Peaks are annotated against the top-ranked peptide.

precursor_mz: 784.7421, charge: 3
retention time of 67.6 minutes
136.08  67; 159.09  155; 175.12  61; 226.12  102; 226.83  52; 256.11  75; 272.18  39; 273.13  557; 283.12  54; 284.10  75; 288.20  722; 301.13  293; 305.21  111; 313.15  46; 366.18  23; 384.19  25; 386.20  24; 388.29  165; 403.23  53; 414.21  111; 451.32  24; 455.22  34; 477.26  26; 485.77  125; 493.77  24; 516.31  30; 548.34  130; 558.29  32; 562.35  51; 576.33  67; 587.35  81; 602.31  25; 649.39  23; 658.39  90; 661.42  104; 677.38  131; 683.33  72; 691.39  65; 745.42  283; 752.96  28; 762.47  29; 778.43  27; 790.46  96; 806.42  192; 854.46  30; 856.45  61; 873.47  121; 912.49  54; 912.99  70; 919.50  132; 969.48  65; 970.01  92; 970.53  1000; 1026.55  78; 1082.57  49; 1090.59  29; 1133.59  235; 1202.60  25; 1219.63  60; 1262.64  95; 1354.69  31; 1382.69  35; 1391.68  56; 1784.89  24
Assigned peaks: y1 = 175.12, y2 = 288.20, y3 = 403.23, y4 = 516.31, y5 = 587.35, y6 = 658.39, y7 = 745.42, y8 = 873.47, y9 = 970.53, y9++ = 485.77, y10 = 1133.59, y11 = 1262.64, y12 = 1391.68, y13++ = 912.49, y14++ = 970.01, y15++ = 1026.55, b2 = 301.13, b3 = 414.21, b6 = 1090.59, b7 = 1219.63, b8 = 1382.69, y3-NH3 = 386.20, y8-NH3 = 856.45, y9-NH3++ = 477.26, y10-H2O++ = 558.29, b2-H2O = 283.12, b2-NH3 = 284.10, b7-NH3 = 1202.60, b8-NH3++ = 683.33, a2 = 273.13, a8 = 1354.69, int PQ = 226.12, int PQS = 313.15, int PQSA = 384.19, int PQSAA = 455.22, int DK[TMTpro] = 548.34, int K[TMTpro]E = 562.35, int IDK[TMTpro] = 661.42, int DK[TMTpro]E = 677.38, int K[TMTpro]EE = 691.39, int IDK[TMTpro]E = 790.46, int DK[TMTpro]EE = 806.42, int K[TMTpro]EEY = 854.46, immonium Y = 136.08, immonium W = 159.09, intact tag = 305.21, y13++ isotope = 912.99
Sequence: NWIDK[TMTpro]EEYPQSAAIDLR [very high, 99%]
Mods: a TMTpro tag on K5; Monoisotopic mass: 2351.2082 Da; Precursor mass error: -1.6 ppm; Share of listed intensity explained: 87%; Bond coverage: 15 of 16; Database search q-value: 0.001; Neutral mass: 2351.204 Da

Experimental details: Protein cleavage by trypsin. The instrument used was Orbitrap Fusion Lumos.